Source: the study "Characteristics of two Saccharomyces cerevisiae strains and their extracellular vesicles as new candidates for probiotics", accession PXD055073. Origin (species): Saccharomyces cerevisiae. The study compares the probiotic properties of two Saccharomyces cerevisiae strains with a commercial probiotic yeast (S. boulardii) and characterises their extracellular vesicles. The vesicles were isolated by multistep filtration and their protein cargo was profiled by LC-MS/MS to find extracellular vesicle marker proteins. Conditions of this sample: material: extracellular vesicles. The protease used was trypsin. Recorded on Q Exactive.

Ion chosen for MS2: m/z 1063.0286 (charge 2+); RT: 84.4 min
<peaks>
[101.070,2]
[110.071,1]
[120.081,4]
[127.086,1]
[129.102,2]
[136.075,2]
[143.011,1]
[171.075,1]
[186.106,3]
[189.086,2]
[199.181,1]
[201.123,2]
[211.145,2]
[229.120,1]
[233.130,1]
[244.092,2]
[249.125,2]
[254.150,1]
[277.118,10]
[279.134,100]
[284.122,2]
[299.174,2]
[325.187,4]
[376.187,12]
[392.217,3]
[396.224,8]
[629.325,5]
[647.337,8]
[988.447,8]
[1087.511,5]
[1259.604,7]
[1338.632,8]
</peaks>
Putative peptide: FEVVTAVDSFNEPINAIPY
Certainty: 0.90
PTMs: none | Elemental formula: C99H145N21O31 | Monoisotopic mass: 2124.0415 Da | Explained intensity: 82% | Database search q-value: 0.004 | Source protein: Protein EGT2 (EGT2, P42835) | Order taken from the database: F1-E2, V4-A6, V7-E12, P13-A16, P18-Y19
Ions assigned:
* 120.081 = imm. F
* 136.075 = imm. Y
* 201.123 = VT internal
* 211.145 = PI internal
* 229.120 = EV internal
* 244.092 = NE internal
* 249.125 = a(2)
* 277.118 = b(2)
* 279.134 = y(2)
* 299.174 = INA internal
* 325.187 = PIN internal
* 376.187 = b(3)
* 392.217 = y(3)
* 396.224 = PINA internal
* 629.325 = b(6)-H2O
* 647.337 = b(6)
* 1338.632 = b(12)